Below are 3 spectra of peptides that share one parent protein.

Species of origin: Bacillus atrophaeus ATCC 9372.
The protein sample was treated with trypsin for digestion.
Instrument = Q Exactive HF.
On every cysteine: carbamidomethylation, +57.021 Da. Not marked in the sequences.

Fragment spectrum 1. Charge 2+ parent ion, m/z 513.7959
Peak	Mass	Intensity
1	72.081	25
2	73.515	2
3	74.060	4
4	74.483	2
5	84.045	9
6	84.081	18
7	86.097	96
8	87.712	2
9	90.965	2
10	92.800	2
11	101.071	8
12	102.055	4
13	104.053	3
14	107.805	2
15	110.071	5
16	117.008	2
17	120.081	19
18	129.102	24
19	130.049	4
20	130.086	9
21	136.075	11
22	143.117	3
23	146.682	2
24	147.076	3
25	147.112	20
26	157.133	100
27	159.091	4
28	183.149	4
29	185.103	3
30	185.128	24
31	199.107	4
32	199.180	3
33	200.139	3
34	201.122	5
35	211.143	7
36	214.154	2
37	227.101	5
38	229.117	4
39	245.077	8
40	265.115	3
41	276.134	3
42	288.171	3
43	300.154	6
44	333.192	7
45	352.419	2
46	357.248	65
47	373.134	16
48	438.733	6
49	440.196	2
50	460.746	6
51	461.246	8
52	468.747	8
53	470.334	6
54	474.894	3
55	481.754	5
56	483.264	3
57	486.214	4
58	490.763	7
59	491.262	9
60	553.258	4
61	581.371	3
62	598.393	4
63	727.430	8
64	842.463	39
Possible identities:
  ALDEQIPLK, probability 0.99
Fragment matches:
ion	m/z
E-H2O immonium	84.045
K-NH3 immonium	84.081
L/I immonium	86.097
Q immonium	101.071
E immonium	102.055
y1-H2O	129.102
y1-NH3	130.086
y1	147.112
a2	157.133
internal-IP-CO	183.149
b2	185.128
internal-LD-CO	201.122
internal-IP	211.143
internal-LD	229.117
internal-DE	245.077
b3	300.154
y3	357.248
internal-DEQ	373.134
y4	470.334
y5-NH3	581.371
y5	598.393
y6	727.430
y7	842.463

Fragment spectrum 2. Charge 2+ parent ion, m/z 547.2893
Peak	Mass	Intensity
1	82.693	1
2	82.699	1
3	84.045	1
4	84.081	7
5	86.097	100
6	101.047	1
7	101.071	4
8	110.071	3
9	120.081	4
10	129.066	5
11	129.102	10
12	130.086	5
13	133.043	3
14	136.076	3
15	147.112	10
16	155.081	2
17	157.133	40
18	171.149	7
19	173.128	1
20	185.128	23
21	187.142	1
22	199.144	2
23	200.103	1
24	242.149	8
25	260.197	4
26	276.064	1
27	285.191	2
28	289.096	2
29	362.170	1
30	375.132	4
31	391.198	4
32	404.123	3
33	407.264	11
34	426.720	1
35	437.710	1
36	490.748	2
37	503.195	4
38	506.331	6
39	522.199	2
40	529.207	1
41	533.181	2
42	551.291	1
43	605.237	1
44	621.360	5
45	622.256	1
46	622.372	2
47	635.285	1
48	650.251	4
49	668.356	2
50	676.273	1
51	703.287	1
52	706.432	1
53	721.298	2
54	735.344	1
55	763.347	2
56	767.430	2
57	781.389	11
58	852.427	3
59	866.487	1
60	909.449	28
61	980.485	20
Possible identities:
  IAGACDVFIK, probability 0.99
Fragment matches:
ion	m/z
K-NH3 immonium	84.081
L/I immonium	86.097
internal-AG-CO	101.071
F immonium	120.081
internal-AG	129.066
y1-H2O	129.102
y1-NH3	130.086
C(cam) immonium	133.043
y1	147.112
a2	157.133
b2	185.128
internal-AGA	200.103
b3	242.149
y2	260.197
internal-CD	276.064
internal-GAC	289.096
internal-DVF	362.170
internal-CDV	375.132
y6++	391.198
internal-GACD	404.123
y3	407.264
y7++	426.720
y9++	490.748
y4	506.331
internal-CDVF	522.199
y5	621.360
y6	781.389
y7	852.427
y8	909.449
y9	980.485

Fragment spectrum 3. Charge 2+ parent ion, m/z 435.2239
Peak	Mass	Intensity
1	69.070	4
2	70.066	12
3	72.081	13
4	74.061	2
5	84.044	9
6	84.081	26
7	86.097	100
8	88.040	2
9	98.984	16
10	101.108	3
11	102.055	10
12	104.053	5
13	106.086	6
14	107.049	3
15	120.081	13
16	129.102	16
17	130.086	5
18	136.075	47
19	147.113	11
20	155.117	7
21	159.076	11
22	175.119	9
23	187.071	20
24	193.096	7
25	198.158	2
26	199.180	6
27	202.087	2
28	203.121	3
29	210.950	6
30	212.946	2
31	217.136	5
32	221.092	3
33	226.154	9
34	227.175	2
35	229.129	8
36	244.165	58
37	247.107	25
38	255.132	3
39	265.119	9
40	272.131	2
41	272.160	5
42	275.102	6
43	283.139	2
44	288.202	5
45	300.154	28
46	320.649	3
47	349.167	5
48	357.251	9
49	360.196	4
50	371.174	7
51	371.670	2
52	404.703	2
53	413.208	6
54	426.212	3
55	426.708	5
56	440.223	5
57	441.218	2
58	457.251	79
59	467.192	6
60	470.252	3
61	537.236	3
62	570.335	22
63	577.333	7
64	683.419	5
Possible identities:
  EYGYIPK, probability 0.98
Fragment matches:
ion	m/z
P immonium	70.066
E-H2O immonium	84.044
K-NH3 immonium	84.081
L/I immonium	86.097
K immonium	101.108
a1	102.055
y1-H2O	129.102
y1-NH3	130.086
Y immonium	136.075
y1	147.113
y2-H2O	226.154
y2	244.165
a2	265.119
b2-H2O	275.102
y3	357.251
p-H2O++	426.212
p-NH3++	426.708
y5	577.333
Another precursor seems to contribute: DAILPGQR, 2+, precursor 435.25. Ions: y1 175.119, b2 187.071, b3 300.154, y4 457.251, y5 570.335, y6 683.419

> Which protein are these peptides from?
6-phospho-alpha-glucosidase (BATR1942_01695, A0ABN3Z6S0).

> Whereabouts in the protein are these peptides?
IAGACDVFIK (50-59), ALDEQIPLK (96-104), EYGYIPK (227-233).

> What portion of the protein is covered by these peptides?
The coverage comes to 26 of 449 residues, or 6%.